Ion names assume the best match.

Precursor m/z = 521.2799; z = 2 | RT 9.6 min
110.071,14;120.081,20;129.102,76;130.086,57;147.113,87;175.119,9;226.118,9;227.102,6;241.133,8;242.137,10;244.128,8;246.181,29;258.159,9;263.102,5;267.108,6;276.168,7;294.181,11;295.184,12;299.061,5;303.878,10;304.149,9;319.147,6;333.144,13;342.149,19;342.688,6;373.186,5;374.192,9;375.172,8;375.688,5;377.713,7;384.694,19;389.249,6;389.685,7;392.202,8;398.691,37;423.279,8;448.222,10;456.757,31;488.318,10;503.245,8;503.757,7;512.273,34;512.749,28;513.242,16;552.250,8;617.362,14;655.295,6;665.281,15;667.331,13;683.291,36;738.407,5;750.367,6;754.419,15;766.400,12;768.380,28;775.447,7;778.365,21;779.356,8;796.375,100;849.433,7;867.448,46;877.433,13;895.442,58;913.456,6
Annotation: {"147.113": "y1 +K", "246.181": "y2 +V", "775.447": "y6", "456.757": "y7²⁺ +H", "267.108": "b2 +EH", "552.250": "b4 +RE", "683.291": "b5 +M", "342.149": "b5²⁺", "796.375": "b6 +L", "398.691": "b6²⁺", "895.442": "b7 +V", "448.222": "b7²⁺", "129.102": "y1-H2O", "130.086": "y1-NH3", "665.281": "b5-H2O", "333.144": "b5-H2O²⁺", "778.365": "b6-H2O", "779.356": "b6-NH3", "389.685": "b6-H2O²⁺", "877.433": "b7-H2O", "655.295": "a5", "768.380": "a6", "867.448": "a7", "512.273": "precursor-H2O²⁺", "110.071": "H immonium"}
Candidates:
1. EHREMLVK: 99%
PTMs: none; Chemical formula: C44H76N14O13S; Bonds covered: 6 of 7; Organism: Homo sapiens
Another precursor seems to contribute: QC[Carbamidomethyl]HEVLTR/2 at m/z 521.76, with y1 175.119, y2 276.168, y3 389.249, y4 488.318, y5 617.362, y6 754.419

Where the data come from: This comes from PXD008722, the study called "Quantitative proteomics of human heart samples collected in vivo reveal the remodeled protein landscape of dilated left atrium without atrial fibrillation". Sample source (organism): Homo sapiens. Conditions of this sample: material: right atrium biopsy; clinical group: mitral valve regurgitation; fraction: 4. Cleavage enzyme: trypsin. Peptides were fragmented with HCD and the spectra were recorded on Q Exactive.